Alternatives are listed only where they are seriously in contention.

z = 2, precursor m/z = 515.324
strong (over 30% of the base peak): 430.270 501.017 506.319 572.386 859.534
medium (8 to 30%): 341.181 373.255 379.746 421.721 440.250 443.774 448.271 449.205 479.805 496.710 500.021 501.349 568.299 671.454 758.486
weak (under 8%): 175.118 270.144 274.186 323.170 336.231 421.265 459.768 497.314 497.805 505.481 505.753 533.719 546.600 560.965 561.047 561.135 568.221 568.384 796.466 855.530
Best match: AVTSVAKVVR
Confidence: 0.99
Elemental formula: C45H84N14O13 | Monoisotopic mass: 1028.6342 Da | Bond coverage: 9 of 9 | Organism: Homo sapiens
Fragment annotation: 175.118 (y1 +R), 274.186 (y2 +V), 373.255 (y3 +V), 501.349 (y4 +K), 572.386 (y5 +A), 671.454 (y6 +V), 336.231 (y6^2), 758.486 (y7 +S), 379.746 (y7^2), 859.534 (y8 +T), 430.270 (y8^2), 479.805 (y9^2 +V), 855.530 (b9), 421.265 (y8-H2O^2), 341.181 (b4-H2O), 440.250 (b5-H2O), 506.319 (prec-H2O^2)

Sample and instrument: Sampled organism(s): Homo sapiens. Experimental condition: material: tumor tissue; clinical group: clear cell renal cell carcinoma; extract: HLA class I peptides (W6/32 immunoprecipitation). Prep note: protease digestion skipped. The spectra come from LTQ Orbitrap, and fragmentation was by CID.